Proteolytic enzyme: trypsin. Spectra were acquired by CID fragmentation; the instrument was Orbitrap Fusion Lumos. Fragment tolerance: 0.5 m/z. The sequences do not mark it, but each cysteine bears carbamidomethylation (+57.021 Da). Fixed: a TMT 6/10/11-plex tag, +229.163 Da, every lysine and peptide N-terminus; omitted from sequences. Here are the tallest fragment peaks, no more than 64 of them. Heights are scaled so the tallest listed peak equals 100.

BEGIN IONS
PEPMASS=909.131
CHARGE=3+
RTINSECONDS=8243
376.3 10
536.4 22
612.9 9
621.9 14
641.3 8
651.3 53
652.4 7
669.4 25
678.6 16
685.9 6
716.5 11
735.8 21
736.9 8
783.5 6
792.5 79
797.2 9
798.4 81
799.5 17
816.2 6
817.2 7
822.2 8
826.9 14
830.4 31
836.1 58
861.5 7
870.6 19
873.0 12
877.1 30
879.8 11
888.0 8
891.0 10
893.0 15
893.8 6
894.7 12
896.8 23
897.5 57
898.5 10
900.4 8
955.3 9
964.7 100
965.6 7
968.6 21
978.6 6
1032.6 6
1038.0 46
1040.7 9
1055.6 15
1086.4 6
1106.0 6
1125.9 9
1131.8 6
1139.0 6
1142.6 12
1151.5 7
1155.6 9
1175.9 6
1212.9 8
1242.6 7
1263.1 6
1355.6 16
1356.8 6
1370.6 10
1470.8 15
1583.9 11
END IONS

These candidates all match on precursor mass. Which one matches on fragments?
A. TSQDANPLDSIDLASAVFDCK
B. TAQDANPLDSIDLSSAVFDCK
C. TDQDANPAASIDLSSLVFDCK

Answer: B
Count of matched b and y ions: 8 for A, 19 for B and 5 for C.

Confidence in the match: 99%
Fragment annotation: 964.7 -> b17 2+, 798.4 -> y4, 792.5 -> b13 2+, 836.1 -> b14 2+, 897.5 -> y5, 651.3 -> y3, 1038.0 -> b18 2+, 830.4 -> b6, 669.4 -> b11-H2O 2+, 536.4 -> y2, 968.6 -> y6, 735.8 -> b12 2+, 870.6 -> b15-H2O 2+, 799.5 -> y4 iso1, 678.6 -> b11 2+, 1355.6 -> b11, 1055.6 -> y7, 1470.8 -> b12, 826.9 -> b14-H2O 2+, 621.9 -> b10 2+, 1142.6 -> y8, 1583.9 -> b13, 716.5 -> b5, 879.8 -> b15 2+, 891.0 -> y14-H2O 2+, 898.5 -> y5 iso1, 376.3 -> y1, 1370.6 -> y10, 1040.7 -> b8, 1155.6 -> b9, 612.9 -> b10-H2O 2+, 900.4 -> y14 2+, 1242.6 -> b10, 652.4 -> y3 iso1, 685.9 -> y10 2+, 1356.8 -> b11 iso1, 783.5 -> b13-H2O 2+